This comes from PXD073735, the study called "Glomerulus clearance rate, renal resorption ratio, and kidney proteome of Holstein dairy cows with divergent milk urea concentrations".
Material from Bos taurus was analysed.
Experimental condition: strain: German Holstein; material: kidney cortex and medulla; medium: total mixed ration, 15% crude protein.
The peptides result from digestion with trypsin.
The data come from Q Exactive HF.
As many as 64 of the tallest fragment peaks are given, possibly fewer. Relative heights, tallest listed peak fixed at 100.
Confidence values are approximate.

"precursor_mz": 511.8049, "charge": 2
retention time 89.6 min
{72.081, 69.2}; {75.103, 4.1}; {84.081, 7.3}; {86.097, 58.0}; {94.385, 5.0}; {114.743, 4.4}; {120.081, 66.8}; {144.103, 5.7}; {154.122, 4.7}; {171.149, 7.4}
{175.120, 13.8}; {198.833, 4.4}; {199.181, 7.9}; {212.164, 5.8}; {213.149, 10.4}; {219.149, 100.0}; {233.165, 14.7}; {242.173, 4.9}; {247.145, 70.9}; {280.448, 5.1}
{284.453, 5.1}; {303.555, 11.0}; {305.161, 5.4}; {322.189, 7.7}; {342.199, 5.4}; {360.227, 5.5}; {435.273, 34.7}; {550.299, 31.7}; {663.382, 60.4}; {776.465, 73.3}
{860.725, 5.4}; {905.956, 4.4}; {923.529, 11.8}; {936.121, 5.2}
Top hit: VFILDLFR
Estimated probability: 0.99
Modified residues: none
Chemical formula: C51H79N11O11
Calculated monoisotopic mass: 1021.5961 Da
Matched intensity: 83%
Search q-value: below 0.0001
Source protein: Solute carrier family 22 member 4 (SLC22A4, E1BEU0)
Location: 329-336
Protein's organism: Bos taurus
Measured neutral mass: 1021.595 Da
Fragment matches: 175.120 -> y1, 322.189 -> y2, 435.273 -> y3, 550.299 -> y4, 663.382 -> y5, 776.465 -> y6, 923.529 -> y7, 247.145 -> b2, 360.227 -> b3, 305.161 -> y2-NH3, 219.149 -> a2, 72.081 -> imm V, 86.097 -> imm L/I, 120.081 -> imm F